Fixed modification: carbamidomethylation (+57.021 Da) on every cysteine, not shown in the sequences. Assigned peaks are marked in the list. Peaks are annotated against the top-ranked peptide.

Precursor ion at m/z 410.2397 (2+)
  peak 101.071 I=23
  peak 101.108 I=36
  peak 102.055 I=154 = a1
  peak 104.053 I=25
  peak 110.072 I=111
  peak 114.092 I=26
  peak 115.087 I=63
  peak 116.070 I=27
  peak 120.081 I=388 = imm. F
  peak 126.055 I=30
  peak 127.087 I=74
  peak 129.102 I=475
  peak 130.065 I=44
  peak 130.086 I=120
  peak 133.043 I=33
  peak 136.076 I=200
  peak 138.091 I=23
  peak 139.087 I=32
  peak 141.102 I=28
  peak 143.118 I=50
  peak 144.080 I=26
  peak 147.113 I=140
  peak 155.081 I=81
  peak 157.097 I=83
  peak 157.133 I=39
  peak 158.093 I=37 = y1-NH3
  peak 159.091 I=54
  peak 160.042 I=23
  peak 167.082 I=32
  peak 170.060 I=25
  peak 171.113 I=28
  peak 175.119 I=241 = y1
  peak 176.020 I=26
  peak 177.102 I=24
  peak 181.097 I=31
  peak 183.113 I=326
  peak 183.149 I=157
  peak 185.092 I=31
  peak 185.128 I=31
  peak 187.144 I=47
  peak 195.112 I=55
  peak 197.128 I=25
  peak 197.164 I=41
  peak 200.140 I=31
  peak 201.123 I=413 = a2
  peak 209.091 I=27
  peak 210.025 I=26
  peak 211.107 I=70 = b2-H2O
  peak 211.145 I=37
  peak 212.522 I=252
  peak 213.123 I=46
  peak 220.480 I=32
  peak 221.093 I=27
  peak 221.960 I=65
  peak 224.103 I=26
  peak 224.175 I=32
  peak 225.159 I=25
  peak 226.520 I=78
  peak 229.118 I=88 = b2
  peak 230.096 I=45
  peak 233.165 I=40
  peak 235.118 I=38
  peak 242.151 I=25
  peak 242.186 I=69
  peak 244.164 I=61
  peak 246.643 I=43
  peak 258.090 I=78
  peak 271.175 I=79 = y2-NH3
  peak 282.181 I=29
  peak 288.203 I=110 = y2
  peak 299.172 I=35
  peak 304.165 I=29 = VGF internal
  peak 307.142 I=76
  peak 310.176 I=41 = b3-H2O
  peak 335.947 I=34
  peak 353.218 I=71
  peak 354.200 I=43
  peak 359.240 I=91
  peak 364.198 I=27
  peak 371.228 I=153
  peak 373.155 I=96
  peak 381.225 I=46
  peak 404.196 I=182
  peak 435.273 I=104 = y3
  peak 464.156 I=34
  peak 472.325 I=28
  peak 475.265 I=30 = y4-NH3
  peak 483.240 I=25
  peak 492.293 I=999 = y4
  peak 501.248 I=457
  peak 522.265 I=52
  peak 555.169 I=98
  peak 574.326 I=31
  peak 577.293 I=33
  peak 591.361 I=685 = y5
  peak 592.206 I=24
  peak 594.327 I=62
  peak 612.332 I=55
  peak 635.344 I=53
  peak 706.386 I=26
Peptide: EVVGFLR
ID confidence: very likely
Mods: none
Molecular formula: C38H62N10O10
Error: -0.2 ppm
Matched intensity: 38%
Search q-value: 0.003
Neutral mass: 818.465 Da
Residues the ladder does not order: E1-V2

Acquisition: Digest: trypsin. Fragments with a clear isotope pattern were recalculated as singly charged ions.